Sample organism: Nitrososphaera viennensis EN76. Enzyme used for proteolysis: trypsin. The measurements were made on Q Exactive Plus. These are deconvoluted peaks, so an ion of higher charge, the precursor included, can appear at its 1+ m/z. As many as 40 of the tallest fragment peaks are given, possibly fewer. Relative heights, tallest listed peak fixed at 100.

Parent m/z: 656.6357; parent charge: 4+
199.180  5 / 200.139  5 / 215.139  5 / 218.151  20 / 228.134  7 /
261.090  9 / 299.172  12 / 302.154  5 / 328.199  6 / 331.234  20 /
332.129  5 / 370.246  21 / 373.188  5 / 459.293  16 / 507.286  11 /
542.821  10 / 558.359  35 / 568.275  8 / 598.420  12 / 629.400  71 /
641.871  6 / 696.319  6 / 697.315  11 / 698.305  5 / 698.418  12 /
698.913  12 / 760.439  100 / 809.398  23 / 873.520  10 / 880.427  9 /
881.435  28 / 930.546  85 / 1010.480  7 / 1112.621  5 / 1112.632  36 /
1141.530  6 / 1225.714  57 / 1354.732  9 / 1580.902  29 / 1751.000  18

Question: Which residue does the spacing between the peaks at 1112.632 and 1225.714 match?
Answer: The spacing comes out at 113.082. That corresponds to leucine or isoleucine (L/I), residue mass 113.084.

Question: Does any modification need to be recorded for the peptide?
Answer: No modification to report.

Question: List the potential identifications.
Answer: KAAVKDGETLVIIGAGGLGLMAVQIAK
Confidence: 0.99

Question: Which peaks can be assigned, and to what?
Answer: y7 760.439; y9 930.546; y6 629.400; b12 1225.714; b11 1112.632; y5 558.359; b17 1580.902; b4 370.246; y3 331.234; y2 218.151; b19 1751.000; y4 459.293; b14++ iso1 698.913; int(AVQ) 299.172; b14++ 698.418; b10++ 507.286; y8 873.520; int(VQ) 228.134; int(GLM) 302.154; int(TL) 215.139; b2 200.139; int(GLMA) 373.188